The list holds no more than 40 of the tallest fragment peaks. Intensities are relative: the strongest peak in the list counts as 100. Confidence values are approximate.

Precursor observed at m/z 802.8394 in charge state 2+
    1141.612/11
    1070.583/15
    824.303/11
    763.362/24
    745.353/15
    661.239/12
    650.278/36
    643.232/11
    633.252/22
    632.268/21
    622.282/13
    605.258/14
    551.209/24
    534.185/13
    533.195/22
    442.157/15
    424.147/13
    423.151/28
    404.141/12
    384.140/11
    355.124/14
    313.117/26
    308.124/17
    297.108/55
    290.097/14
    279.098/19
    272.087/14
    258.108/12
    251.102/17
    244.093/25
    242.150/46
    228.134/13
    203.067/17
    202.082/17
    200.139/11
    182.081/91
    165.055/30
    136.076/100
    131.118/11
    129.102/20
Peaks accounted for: 182.081 y1 +Y, 297.108 y2 +D, 384.140 y3 +S, 308.124 b3 +SGY, 423.151 b4 +D, 551.209 b5 +Q, 650.278 b6 +V, 763.362 b7 +L, 279.098 y2-H2O, 824.303 y7-H2O, 533.195 b5-H2O, 534.185 b5-NH3, 632.268 b6-H2O, 633.252 b6-NH3, 745.353 b7-H2O, 622.282 a6, 200.139 int QV-CO, 202.082 int NS, 203.067 int SD, 228.134 int QV, 242.150 int LQ, 244.093 int DQ, 258.108 int QE, 272.087 int SSD-H2O, 290.097 int SSD, 404.141 int NSSD, 136.076 imm Y
First choice: SGYDQVLQENSSDY (99%)
Theoretical neutral mass: 1603.6638 Da
Precursor mass error: +0.3 ppm
Intensity explained: 77%
Bond coverage: 8 of 13
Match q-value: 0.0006
Observed mass: 1603.664 Da
Termini: one end was not made by the enzyme

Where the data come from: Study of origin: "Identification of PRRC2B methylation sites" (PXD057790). The material is from Homo sapiens. Sample details: strain: HEK 293T; extract: chymotrypsin digest. Peptides were produced with chymotrypsin as the protease. These are HCD spectra acquired on Q Exactive.